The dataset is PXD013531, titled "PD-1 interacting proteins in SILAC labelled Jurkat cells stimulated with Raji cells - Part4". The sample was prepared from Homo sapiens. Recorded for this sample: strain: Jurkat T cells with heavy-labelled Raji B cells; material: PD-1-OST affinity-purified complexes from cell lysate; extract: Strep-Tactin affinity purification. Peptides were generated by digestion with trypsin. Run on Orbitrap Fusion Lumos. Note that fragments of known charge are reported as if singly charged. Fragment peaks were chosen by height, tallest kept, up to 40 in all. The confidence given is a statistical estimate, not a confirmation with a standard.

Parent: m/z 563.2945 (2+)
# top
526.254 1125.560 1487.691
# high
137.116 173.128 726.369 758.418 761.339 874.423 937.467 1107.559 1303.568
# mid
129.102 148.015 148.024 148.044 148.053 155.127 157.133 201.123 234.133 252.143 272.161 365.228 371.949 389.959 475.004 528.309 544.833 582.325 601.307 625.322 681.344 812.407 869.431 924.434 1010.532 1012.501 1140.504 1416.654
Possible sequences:
1. LGTQTVPC[Carbamidomethyl]NK[Label:13C(6)15N(2)] [99%]
PTMs: carbamidomethylation on C8 and a heavy SILAC label on K10
Formula: C40[13C]6H80N12[15N]2O16S
Mass error: +0.4 ppm
Intensity explained: 24%
From protein: ADP-ribosyl cyclase/cyclic ADP-ribose hydrolase 1 (CD38, P28907)
Location: 112-121
Order taken from the database: G2-T3, P7-N9
Fragment assignments: y1+ 155.127, y4+ 526.254, y5+ 625.322, y6+ 726.369, y9+ 1012.501, b3+ 272.161, y1-H2O+ 137.116, y2-NH3+ 252.143, y8-H2O+ 937.467, b6-H2O+ 582.325